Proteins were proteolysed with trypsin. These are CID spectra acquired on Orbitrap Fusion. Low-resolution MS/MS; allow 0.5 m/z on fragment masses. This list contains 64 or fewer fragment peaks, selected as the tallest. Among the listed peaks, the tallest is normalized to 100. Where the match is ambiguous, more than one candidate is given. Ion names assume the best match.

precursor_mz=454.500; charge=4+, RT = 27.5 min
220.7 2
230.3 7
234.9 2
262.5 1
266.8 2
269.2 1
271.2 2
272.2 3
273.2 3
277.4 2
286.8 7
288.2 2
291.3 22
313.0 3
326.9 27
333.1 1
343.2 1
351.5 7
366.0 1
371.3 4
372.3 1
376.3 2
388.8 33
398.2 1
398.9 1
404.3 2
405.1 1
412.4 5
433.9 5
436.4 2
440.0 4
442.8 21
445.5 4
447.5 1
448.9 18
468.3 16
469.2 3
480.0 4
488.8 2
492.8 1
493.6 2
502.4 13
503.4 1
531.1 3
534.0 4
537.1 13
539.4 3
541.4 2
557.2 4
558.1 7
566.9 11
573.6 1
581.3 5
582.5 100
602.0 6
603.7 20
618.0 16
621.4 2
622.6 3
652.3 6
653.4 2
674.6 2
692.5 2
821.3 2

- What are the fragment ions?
  y8²⁺ = 534.0 | y9²⁺ = 582.5 | y9³⁺ = 388.8 | y10²⁺ = 618.0 | b2 = 468.3 | b3 = 581.3 | b3²⁺ = 291.3 | b4 = 652.3 | b4²⁺ = 326.9 | b2 iso1 = 469.2 | b4 iso1 = 653.4

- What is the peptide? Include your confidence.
    (+229.16)-THLAPYSDELRQR [almost certain, 98%]

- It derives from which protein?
  Apolipoprotein A-I (APOA1, P02647), residues 185 to 197.